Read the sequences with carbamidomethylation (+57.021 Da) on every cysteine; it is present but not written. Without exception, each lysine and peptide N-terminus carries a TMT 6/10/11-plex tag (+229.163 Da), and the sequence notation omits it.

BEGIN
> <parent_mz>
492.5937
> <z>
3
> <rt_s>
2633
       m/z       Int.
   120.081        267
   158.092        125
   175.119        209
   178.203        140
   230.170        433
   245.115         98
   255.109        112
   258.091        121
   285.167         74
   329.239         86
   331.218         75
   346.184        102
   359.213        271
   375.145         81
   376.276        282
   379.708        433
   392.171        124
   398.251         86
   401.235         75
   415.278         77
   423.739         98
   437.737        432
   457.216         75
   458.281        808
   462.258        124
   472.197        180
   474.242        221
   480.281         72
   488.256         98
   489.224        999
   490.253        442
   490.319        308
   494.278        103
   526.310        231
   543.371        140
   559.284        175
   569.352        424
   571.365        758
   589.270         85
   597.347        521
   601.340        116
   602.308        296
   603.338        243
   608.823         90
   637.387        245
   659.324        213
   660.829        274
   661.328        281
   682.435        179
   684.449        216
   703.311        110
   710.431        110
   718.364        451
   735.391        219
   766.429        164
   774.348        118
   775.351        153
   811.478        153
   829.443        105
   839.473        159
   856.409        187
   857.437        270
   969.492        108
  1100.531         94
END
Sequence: EMIDRIPCGR (very strong, 99%)
Modifications: only the fixed ones
Chemical formula: C58[13C]4H107N18[15N]O18S2
Precursor mass error: +0.4 ppm
Explained intensity: 42%
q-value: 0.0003
Source protein: 2,4-dienoyl-CoA reductase [(3E)-enoyl-CoA-producing], mitochondrial (Decr1, Q9CQ62)
Organism: Mus musculus
Measured neutral mass: 1474.759 Da
Residues the ladder does not order: C8-G9
Fragment ions: y1 at 175.119, y3 at 392.171, y4 at 489.224, y4^2 at 245.115, y5 at 602.308, y6^2 at 379.708, y9^2 at 559.284, b1 at 359.213, b2 at 490.253, b3 at 603.338, b4 at 718.364, b5^2 at 437.737, b6^2 at 494.278, y1-NH3 at 158.092, y3-NH3 at 375.145, y4-NH3 at 472.197, y7-NH3 at 856.409, y8-NH3 at 969.492, y9-NH3 at 1100.531, b5-NH3 at 857.437, a1 at 331.218, a2 at 462.258, whole tag at 230.170

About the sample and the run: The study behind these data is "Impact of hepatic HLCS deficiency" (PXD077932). The sample comes from Mus musculus. Sample conditions: run type: fraction series; material: liver; genotype: Hlcs floxed; time: 24 h fasted; tmt mix: eGFP-injected control and iCre-injected Hlcs liver knockout; fraction: 15. The protease here was trypsin. MS/MS on Orbitrap Fusion Lumos, fragmentation by HCD.